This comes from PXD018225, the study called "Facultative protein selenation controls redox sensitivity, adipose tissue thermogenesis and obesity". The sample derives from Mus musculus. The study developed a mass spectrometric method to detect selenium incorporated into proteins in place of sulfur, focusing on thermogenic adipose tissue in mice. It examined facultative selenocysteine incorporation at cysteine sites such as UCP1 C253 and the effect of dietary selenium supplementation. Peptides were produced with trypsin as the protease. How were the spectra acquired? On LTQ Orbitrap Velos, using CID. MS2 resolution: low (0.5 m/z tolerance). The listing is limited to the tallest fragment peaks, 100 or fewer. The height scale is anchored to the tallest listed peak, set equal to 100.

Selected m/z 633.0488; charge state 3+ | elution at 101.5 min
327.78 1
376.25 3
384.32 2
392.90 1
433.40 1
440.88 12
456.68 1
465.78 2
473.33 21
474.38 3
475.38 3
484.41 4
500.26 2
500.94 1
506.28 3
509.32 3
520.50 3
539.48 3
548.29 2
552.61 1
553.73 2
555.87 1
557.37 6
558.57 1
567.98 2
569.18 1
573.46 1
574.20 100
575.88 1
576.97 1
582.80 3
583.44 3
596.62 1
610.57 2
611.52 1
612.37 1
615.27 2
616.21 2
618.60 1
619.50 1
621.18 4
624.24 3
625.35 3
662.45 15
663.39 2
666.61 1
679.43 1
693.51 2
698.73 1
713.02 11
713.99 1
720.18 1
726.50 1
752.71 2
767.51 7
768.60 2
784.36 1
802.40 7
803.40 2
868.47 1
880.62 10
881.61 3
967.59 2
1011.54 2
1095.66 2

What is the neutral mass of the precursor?
Taking the proton mass 1.00728 off the m/z and then multiplying by 3 gives 1896.125 Da.

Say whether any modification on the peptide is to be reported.
Yes. Mods: a TMT 6/10/11-plex tag on the N-terminus, N-ethylmaleimide on C9 and a TMT 6/10/11-plex tag on K12.

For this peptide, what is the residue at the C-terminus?
Lysine [K].

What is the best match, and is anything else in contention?
[TMT6plex]-TIIPLISQC[Nethylmaleimide]TPK[TMT6plex], probability 0.99

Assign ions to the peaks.
376.25 y1; 440.88 b6^2; 473.33 y2; 474.38 y2 isotope; 484.41 b7^2; 500.26 y6-H2O^2; 509.32 y6^2; 574.20 y3; 713.02 b10^2; 767.51 b5; 768.60 b5 isotope; 802.40 y4; 803.40 y4 isotope; 880.62 b6; 881.61 b6 isotope; 967.59 b7; 1095.66 b8